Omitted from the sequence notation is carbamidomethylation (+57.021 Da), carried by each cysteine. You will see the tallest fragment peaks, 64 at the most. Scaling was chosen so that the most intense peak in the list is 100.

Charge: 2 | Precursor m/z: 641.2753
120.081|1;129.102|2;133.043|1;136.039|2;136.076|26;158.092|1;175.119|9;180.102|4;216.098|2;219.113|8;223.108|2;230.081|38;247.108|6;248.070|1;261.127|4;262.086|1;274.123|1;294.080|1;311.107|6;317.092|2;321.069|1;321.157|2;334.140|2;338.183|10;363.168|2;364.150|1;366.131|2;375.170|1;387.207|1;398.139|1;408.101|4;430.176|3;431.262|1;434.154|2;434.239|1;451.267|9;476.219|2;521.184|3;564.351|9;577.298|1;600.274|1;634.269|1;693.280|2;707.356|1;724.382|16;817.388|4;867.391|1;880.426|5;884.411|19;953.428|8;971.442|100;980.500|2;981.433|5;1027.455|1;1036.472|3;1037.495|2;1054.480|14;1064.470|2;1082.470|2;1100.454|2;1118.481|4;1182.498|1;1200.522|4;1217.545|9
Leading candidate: YM[Oxidation]SCCLLYR 99%
Modifications: oxidation on M2
Chemical formula: C54H84N14O16S3
Explained intensity: 68%
Backbone bonds with an ion: 8 of 8
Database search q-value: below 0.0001
Neutral mass: 1280.536 Da
Annotated peaks: y(7) (971.442); imm Y (136.076); y(6) (884.411); y(5) (724.382); y(8)-CH4SO (1054.480); y(2) (338.183); y(3) (451.267); y(1) (175.119); y(4) (564.351); y(7)-H2O (953.428); b(2) (311.107); b(2)-CH4SO (247.108); y(8) (1118.481); SCC internal (408.101); SCCL internal (521.184); y(2)-NH3 (321.157); b(3)-CH4SO (334.140); CCL internal (434.154); y(6)-NH3 (867.391); imm C(cam) (133.043); y(3)-NH3 (434.239); b(3) (398.139); CLL internal (387.207); y(1)-NH3 (158.092); CL internal (274.123); SC internal (248.070); CC internal (321.069); y(5)-NH3 (707.356)

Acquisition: Peptides were produced with trypsin as the protease. Measured on Orbitrap Fusion Lumos.